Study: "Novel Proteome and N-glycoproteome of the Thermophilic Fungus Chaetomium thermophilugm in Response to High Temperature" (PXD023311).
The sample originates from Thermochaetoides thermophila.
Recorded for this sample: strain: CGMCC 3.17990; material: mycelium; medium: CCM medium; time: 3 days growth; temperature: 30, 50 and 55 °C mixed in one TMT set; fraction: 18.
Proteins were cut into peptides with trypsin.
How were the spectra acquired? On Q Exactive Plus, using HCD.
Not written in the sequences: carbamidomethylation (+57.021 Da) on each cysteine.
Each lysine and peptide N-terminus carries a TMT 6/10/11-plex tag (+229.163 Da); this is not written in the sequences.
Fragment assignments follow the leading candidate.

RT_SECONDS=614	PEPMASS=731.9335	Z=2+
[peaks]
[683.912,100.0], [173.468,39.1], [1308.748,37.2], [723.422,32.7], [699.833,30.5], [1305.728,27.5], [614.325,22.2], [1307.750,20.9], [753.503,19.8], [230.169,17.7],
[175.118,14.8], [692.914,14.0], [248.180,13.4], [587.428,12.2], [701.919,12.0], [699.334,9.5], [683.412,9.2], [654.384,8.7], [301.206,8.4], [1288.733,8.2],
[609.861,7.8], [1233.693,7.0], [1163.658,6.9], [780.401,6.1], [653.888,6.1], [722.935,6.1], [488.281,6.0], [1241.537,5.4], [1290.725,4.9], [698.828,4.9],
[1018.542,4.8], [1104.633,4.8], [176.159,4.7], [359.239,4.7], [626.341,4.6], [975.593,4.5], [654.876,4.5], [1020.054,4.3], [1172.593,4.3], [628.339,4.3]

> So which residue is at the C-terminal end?
Arginine (R).

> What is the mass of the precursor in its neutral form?
1461.852 Da [(m/z − 1.00728) × 2].

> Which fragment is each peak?
175.118: y1 +R | 359.239: y3 +LA | 488.281: y4 +E | 301.206: b1 +A | 975.593: b5 | 1104.633: b6 +E | 1288.733: b8 +LA | 722.935: parent-H2O^2+ | 723.422: parent-NH3^2+ | 230.169: tag ion

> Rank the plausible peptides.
{"ASTKEELAR": 0.99}

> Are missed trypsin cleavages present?
1 (after K4).

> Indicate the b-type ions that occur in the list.
b1, b5, b6 and b8.

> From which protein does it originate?
non-specific serine/threonine protein kinase (CTHT_0005670, G0RY73, Chaetomium thermophilum), residues 149 to 157.

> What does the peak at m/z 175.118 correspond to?
m/z 175.118 is due to y1, that is, the last residue (R), charge 1+.